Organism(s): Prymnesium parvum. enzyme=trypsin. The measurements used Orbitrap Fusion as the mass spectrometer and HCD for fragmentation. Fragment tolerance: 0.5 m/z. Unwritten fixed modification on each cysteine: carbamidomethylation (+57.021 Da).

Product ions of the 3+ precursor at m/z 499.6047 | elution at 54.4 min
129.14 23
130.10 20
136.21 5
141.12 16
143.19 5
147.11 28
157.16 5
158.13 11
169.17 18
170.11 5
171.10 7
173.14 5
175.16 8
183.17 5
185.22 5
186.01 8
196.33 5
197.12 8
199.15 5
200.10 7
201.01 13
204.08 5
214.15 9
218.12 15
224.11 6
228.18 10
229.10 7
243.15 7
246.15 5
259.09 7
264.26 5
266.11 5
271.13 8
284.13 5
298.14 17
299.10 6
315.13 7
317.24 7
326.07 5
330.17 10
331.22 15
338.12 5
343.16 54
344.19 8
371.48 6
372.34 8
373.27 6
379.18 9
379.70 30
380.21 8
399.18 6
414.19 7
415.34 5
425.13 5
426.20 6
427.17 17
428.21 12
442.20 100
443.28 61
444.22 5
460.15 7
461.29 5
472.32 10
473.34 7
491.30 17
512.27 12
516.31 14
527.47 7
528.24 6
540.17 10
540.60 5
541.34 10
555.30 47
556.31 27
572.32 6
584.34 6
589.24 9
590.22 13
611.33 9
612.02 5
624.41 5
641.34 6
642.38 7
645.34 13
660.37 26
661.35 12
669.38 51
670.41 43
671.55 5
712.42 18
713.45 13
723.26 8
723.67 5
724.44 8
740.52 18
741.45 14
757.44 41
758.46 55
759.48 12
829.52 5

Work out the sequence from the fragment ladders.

The precursor sits at m/z 499.6047 with charge 3+, so the neutral mass is 1495.792 Da.

y-ion series, C-terminus onward, starting at 19.018 (water plus a proton):
y1 147.11: +128.09 = K/Q
y2 218.12: +71.01 = A
y3 331.22: +113.10 = L/I
y5 589.24: +258.02 = perhaps E + E
y6 660.37: +71.13 = A
y7 757.44: +97.07 = P
Gap between the last y ion and the whole peptide (MH+): 739.36 = a gap, not read here

b ladder, read from the N-terminal end, beginning with a proton (1.007):
b2 228.18: +227.17 = maybe A + R, or K/Q + V, or L/I + N; order not shown
b3 343.16: +114.98 = D
b4 442.20: +99.04 = V
b5 555.30: +113.10 = L/I
b6 669.38: +114.08 = N

b 669.38 plus y 757.44 differs from the neutral mass plus two protons by 70.99 = A

That gives <227.17>DVLNAPA<258.02>LA(K/Q); these steps do not settle the rest. Read L as L or I.

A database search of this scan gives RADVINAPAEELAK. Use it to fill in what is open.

227.17 Da is RA, whose residues add up to 227.138.
258.02 Da is EE, whose residues add up to 258.085.
Calculated mass 1495.799 Da; observed 1495.792 Da.

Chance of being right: 99%
Identified fragments:
* 147.11 = y1 +K
* 218.12 = y2 +A
* 331.22 = y3 +L
* 589.24 = y5 +EE
* 660.37 = y6 +A
* 757.44 = y7 +P
* 379.70 = y7^2
* 228.18 = b2 +RA
* 343.16 = b3 +D
* 442.20 = b4 +V
* 555.30 = b5 +I
* 669.38 = b6 +N
* 572.32 = y5-NH3
* 642.38 = y6-H2O
* 315.13 = a3
* 129.14 = a1 or y1-H2O
* 661.35 = y6 13C